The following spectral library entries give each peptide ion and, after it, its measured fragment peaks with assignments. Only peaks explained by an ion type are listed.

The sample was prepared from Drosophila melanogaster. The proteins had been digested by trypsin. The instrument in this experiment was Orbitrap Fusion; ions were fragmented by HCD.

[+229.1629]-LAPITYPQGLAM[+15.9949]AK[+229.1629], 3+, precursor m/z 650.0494
[136.076,912] Imm-Y,[198.124,96] int. PQ-CO,[226.119,426] int. PQ,[230.170,327] whole tag,[265.679,61] y3-CH4SO++,
[283.140,479] int. PQG,[297.678,49] y3++,[315.259,99] a1,[343.254,303] b1,[376.276,470] y1,
[386.296,83] a2,[396.224,94] int. PQGL,[414.291,933] b2,[447.313,621] y2,[498.806,66] y8-CH4SO++,
[511.344,110] b3,[530.350,460] y3-CH4SO,[530.805,124] y8++,[594.349,285] y3,[596.434,166] a4,
[601.387,649] y4-CH4SO,[624.428,504] b4,[665.386,352] y4,[697.481,115] a5,[707.466,654] b5-H2O,
[714.472,121] y5-CH4SO,[725.476,1000] b5,[771.493,436] y6-CH4SO,[778.470,58] y5,[835.492,222] y6,
[860.545,275] a6,[870.529,283] b6-H2O,[888.540,620] b6,[899.552,78] y7-CH4SO,[996.604,193] y8-CH4SO,
[1060.603,75] y8,[1170.672,56] b9
Match confidence: secure

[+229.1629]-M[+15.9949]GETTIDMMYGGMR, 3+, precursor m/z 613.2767
[136.076,152] Imm-Y,[158.093,106] y1-NH3,[175.119,266] y1,[219.080,120] int. DM-CO,[229.119,107] int. ID,
[230.171,135] whole tag,[247.075,122] int. DM,[278.114,123] int. YGG,[289.133,92] y2-NH3,[330.167,71] int. TID,
[346.155,93] y3-NH3,[363.182,87] y3,[377.206,100] b1,[403.177,188] y4-NH3,[420.203,584] y4,
[434.228,132] b2,[499.273,238] b3-CH4SO,[563.272,345] b3,[566.241,144] y5-NH3,[583.267,1000] y5,
[600.321,181] b4-CH4SO,[646.309,175] b4-H2O,[664.320,324] b4,[701.369,250] b5-CH4SO,[714.309,588] y6,
[737.373,70] a5,[747.357,381] b5-H2O,[765.368,543] b5,[845.350,410] y7,[929.482,449] b7-CH4SO,
[960.378,537] y8,[993.480,380] b7,[1060.522,49] b8-CH4SO,[1073.462,58] y9,[1124.521,50] b8
Match confidence: secure

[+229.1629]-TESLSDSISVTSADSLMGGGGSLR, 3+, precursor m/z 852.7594
[158.093,73] y1-NH3,[159.113,119] int. SV-CO,[173.128,129] int. SL-CO,[175.119,398] y1,[183.113,93] int. SL-H2O,
[187.108,75] int. SV,[201.123,165] int. SL,[203.066,137] int. SD,[230.170,683] whole tag,[270.145,255] int. SLS-H2O,
[274.103,82] int. SAD,[288.155,130] int. SLS,[288.203,85] y2,[331.218,112] b1,[375.151,68] int. TSAD,
[460.260,166] b2,[489.279,92] y5,[529.282,71] b3-H2O,[546.299,206] y6,[547.291,374] b3,
[586.294,121] y7-NH3,[603.321,833] y7,[632.382,104] a4,[642.365,69] b4-H2O,[660.376,565] b4,
[729.397,72] b5-H2O,[734.361,685] y8,[747.408,294] b5,[847.445,221] y9,[862.435,1000] b6,
[921.473,85] a7,[931.457,580] b7-H2O,[934.477,587] y10,[949.467,986] b7,[1034.554,85] a8,
[1044.541,124] b8-H2O,[1049.504,414] y11,[1062.551,280] b8,[1120.540,235] y12,[1131.572,557] b9-H2O,
[1149.583,273] b9,[1207.572,275] y13,[1230.638,88] b10-H2O,[1231.643,93] b10-H2O isotope,[1308.620,294] y14
Match confidence: secure

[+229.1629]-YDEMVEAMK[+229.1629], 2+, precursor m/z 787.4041
[230.170,1000] whole tag,[245.077,34] int. DE,[365.238,160] a1,[376.117,42] int. DEM,[376.276,496] y1,
[393.233,198] b1,[475.186,18] int. DEMV,[507.316,259] y2,[508.260,627] b2,[578.353,405] y3,
[609.308,169] a3,[637.303,534] b3,[689.386,42] y4-H2O,[707.396,334] y4,[740.349,141] a4,
[768.344,549] b4,[778.399,48] precursor-H2O++,[806.465,193] y5,[839.418,113] a5,[867.413,347] b5,
[937.506,145] y6,[968.461,75] a6,[996.455,492] b6,[1039.498,30] a7,[1048.538,35] y7-H2O,
[1066.548,159] y7,[1067.493,308] b7,[1181.575,129] y8,[1198.533,103] b8
Match confidence: secure

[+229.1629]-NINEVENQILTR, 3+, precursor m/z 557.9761
[175.119,176] y1,[230.170,413] whole tag,[243.109,83] int. NQ,[259.140,52] y2-NH3,[276.167,237] y2,
[344.213,370] b1,[389.251,255] y3,[429.302,114] a2,[457.297,344] b2,[502.335,188] y4,
[571.340,486] b3,[613.367,55] y5-NH3,[630.393,96] y5,[672.388,283] a4,[683.357,52] b4-NH3,
[700.383,1000] b4,[727.410,58] y6-NH3,[744.437,354] y6,[799.451,187] b5,[855.469,94] y7-H2O,
[856.451,111] y7-NH3,[873.479,521] y7,[928.494,111] b6,[972.547,81] y8,[1025.514,54] b7-NH3
Match confidence: probable